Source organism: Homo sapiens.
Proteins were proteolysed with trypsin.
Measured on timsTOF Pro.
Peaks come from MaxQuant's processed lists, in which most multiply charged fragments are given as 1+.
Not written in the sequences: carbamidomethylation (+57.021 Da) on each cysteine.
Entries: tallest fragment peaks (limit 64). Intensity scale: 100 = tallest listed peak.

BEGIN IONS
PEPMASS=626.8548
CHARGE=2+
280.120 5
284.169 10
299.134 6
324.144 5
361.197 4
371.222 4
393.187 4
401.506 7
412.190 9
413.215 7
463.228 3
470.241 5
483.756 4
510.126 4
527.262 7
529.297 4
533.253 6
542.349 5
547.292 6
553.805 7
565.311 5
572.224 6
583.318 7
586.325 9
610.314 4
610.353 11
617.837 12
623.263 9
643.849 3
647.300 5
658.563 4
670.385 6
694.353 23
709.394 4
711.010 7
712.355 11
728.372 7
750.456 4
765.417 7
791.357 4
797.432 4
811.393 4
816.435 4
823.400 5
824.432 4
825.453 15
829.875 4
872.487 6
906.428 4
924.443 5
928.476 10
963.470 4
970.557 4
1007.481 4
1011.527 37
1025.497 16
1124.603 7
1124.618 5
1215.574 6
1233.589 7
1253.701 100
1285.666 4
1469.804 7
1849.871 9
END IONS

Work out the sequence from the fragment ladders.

The precursor m/z of 626.8548 at charge 2+ translates to a neutral mass of 1251.695 Da.

y series (read from the C-terminus; start 19.018, water plus a proton):
y2 284.169: +265.151 = possibly H + K (order not shown)
y3 413.215: +129.046 = E
y5 583.318: +170.103 = possibly A + V, or G + L/I (order not shown)
y6 712.355: +129.037 = E
y7 825.453: +113.098 = L/I
y8 1011.527: +186.074 = W
y9 1124.603: +113.076 = L/I
Step from the final y ion to the whole peptide (MH+): 128.10 = K

Partial sequence: KLWLE<170.103>E<265.151>. L is written for L/I.

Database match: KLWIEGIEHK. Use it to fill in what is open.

- GI: calculated 170.106, observed 170.103
- HK: calculated 265.154, observed 265.151
Calculated mass 1251.698 Da; observed 1251.695 Da.

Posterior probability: 0.99
Fragment annotation: y8 1011.527, y6-H2O 694.353, y7 825.453, y6 712.355, y2 284.169, y5 583.318, y9 1124.603, y3 413.215, b9(2+) 553.805, b5 670.385, y5-H2O 565.311, b6-H2O 709.394